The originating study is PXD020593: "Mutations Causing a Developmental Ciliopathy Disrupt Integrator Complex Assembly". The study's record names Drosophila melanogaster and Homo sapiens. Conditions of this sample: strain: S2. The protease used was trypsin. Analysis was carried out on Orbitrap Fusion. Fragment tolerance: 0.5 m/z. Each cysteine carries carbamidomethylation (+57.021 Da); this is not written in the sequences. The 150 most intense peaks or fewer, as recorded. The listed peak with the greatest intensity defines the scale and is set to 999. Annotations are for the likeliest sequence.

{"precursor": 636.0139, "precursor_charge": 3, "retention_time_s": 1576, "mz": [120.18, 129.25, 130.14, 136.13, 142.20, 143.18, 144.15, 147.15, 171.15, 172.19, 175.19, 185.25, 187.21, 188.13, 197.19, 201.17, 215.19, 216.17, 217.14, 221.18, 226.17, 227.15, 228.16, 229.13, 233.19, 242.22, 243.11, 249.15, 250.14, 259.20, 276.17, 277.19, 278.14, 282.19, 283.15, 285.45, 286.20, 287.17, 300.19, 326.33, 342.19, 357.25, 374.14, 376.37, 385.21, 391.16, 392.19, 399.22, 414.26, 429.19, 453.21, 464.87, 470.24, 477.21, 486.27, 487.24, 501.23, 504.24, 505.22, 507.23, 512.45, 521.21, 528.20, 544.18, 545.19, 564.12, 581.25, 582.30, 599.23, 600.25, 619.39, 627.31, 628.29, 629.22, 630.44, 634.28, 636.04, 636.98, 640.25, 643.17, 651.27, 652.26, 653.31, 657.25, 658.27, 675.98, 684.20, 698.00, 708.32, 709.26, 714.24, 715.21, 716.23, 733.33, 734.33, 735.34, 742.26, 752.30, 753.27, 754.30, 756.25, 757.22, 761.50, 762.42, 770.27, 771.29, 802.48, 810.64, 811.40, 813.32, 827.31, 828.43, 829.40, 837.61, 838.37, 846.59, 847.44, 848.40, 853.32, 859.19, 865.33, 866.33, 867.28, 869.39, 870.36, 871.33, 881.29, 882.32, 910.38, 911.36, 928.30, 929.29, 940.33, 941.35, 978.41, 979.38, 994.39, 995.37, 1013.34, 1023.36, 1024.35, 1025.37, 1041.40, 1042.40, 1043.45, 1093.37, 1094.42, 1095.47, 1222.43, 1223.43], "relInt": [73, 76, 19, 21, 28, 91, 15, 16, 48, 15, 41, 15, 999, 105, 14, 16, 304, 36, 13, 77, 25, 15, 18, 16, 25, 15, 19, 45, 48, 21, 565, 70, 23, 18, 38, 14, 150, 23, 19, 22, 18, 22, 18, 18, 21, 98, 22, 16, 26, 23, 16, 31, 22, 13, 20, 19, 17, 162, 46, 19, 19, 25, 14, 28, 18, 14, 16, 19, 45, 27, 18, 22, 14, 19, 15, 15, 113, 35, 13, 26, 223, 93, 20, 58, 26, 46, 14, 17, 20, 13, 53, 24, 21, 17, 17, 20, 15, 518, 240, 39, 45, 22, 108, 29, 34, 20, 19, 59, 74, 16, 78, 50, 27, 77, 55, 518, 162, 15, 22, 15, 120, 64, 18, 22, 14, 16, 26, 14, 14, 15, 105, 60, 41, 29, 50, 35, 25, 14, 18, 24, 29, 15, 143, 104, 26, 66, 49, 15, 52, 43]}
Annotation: 175.19 -> y1, 276.17 -> y2, 391.16 -> y3, 504.24 -> y4, 651.27 -> y5, 752.30 -> y6, 865.33 -> y7, 978.41 -> y8, 1222.43 -> y10, 675.98 -> y11 2+, 761.50 -> y13 2+, 846.59 -> y15 2+, 215.19 -> b2, 286.20 -> b3, 385.21 -> b4, 928.30 -> b9, 464.87 -> b9 2+, 1041.40 -> b10, 187.21 -> a2, 120.18 -> immonium F, 392.19 -> y3 iso1, 505.22 -> y4 iso1, 652.26 -> y5 iso1, 753.27 -> y6 iso1, 929.29 -> b9 iso1, 979.38 -> y8 iso1, 1042.40 -> b10 iso1, 1223.43 -> y10 iso1
Peptide call: TIAVGNKEDLITFIDTR
Certainty: near certain
Other possibilities: none
Modifications: none | Elemental formula: C84H140N22O28 | Monoisotopic mass: 1905.0207 Da | Error: -0.5 ppm | Protein: GM21396p (tex, Q8MSF3) | Location: 128-144 | Taxon: Drosophila melanogaster | Residues whose order the peaks leave open: T1-I2, G5-N6, E8-D9